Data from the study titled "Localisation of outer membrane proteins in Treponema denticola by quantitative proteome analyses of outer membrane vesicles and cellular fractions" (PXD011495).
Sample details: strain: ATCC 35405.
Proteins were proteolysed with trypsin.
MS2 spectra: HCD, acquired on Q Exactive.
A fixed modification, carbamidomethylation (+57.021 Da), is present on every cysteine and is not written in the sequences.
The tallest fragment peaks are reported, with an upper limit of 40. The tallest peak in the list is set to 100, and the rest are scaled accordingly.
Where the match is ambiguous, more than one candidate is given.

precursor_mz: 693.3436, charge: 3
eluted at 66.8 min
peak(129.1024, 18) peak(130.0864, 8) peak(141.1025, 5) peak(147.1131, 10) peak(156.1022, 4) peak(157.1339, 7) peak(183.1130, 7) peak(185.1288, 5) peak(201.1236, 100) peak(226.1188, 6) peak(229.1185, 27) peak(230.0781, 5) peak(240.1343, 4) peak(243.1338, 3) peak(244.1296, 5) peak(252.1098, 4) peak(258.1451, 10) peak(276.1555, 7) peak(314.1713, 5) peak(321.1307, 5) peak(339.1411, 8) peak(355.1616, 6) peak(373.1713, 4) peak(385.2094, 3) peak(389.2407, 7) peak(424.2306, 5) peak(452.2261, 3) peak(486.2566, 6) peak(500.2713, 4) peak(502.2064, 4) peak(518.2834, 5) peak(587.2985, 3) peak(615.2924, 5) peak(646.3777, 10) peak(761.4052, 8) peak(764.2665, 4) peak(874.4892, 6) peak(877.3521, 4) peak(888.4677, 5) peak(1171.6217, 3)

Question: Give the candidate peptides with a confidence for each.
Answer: DLLSNHYM(ox)DVIDKEIEK
Match confidence: 99%

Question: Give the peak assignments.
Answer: 129.1024 (y1-H2O+); 130.0864 (y1-NH3+); 147.1131 (y1+); 201.1236 (a2+); 229.1185 (b2+); 243.1338 (internal EI); 244.1296 (internal DK); 252.1098 (internal NH); 258.1451 (y2-H2O+); 276.1555 (y2+); 321.1307 (internal SNH-H2O); 339.1411 (internal SNH); 355.1616 (internal DKE-H2O); 373.1713 (internal DKE); 389.2407 (y3+); 452.2261 (internal LSNH); 486.2566 (internal IDKE); 500.2713 (y4-H2O+); 502.2064 (internal SNHY); 518.2834 (y4+); 646.3777 (y5+); 761.4052 (y6+); 874.4892 (y7+); 1171.6217 (y10-CH4SO+)

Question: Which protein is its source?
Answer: Cytoplasmic filament protein A (cfpA, Q73PF7), residues 234 to 250.

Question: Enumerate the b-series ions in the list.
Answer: b2.